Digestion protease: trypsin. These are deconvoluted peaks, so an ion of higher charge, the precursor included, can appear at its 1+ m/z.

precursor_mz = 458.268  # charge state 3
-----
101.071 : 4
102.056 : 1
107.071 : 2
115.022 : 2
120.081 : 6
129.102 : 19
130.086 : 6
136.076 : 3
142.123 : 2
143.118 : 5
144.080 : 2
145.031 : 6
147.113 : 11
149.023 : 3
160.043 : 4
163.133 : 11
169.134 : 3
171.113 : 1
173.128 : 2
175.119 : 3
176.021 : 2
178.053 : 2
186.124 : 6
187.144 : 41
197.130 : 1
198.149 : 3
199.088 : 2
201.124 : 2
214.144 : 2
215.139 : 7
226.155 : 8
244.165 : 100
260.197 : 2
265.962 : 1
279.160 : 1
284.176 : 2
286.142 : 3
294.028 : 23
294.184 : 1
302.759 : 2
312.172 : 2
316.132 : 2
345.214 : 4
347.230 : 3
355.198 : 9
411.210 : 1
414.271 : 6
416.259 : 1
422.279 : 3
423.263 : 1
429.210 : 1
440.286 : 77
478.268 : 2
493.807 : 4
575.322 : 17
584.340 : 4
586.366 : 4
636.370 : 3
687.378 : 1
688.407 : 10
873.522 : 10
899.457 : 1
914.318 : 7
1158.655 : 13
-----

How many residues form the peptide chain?
Its length is 13 residues.

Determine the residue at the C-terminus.
Lysine, symbol K.

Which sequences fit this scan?
TLGDLGKLPMSLK (99%)

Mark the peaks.
147.11 = y(1), 260.20 = y(2), 347.23 = y(3), 478.27 = y(4), 575.32 = y(5), 688.41 = y(6), 873.52 = y(8), 493.81 = y(9) 2+, 1158.66 = y(11), 636.37 = y(12) 2+, 215.14 = b(2), 129.10 = y(1)-H2O, 130.09 = y(1)-NH3, 279.16 = y(5)-H2O 2+, 197.13 = b(2)-H2O, 187.14 = a(2), 244.17 = a(3), 143.12 = int LG-CO, 171.11 = int LG, 173.13 = int SL-CO, 186.12 = int GK, 201.12 = int SL, 286.14 = int LGD, 316.13 = int PMS

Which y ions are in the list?
y1, y2, y3, y4, y5, y6, y8, y9, y11 and y12.